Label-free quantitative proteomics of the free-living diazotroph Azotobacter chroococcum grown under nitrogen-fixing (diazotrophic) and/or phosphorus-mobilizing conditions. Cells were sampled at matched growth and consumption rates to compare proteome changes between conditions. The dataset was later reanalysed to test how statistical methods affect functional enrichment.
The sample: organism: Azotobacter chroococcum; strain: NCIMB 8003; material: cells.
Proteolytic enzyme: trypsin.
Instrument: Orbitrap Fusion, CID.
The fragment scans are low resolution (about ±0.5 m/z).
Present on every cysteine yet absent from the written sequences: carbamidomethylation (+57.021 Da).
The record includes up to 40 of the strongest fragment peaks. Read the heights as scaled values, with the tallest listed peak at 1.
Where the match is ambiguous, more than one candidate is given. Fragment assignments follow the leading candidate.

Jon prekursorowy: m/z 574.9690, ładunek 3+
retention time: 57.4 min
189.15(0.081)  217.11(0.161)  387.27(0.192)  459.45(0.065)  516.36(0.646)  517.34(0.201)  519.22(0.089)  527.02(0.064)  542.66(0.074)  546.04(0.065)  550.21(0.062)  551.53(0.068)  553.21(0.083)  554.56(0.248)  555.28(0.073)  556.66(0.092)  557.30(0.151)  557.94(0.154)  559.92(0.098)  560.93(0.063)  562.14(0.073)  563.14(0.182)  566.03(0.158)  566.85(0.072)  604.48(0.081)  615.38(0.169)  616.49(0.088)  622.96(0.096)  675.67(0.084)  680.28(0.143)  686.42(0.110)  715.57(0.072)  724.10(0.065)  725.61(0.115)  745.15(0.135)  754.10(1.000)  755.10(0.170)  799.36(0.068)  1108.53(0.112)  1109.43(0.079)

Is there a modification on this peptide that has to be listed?
No modification to report.

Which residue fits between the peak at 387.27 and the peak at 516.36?
Measured gap 129.09 versus residue mass 129.04: a match to glutamate (E).

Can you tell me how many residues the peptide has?
The peptide has 15 residues.

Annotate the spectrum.
189.15	a2
217.11	b2
387.27	y3
516.36	y4
517.34	y4 13C
519.22	b9++
542.66	y10++
554.56	b10++
604.48	b11++
615.38	y5
616.49	y5 13C
680.28	y12++
686.42	y6
725.61	b13++
745.15	y13-H2O++
754.10	y13++
1108.53	b10
1109.43	b10 13C

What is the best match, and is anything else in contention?
  SEFFKPDADAVEIVR (firm)

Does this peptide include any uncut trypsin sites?
The peptide contains none.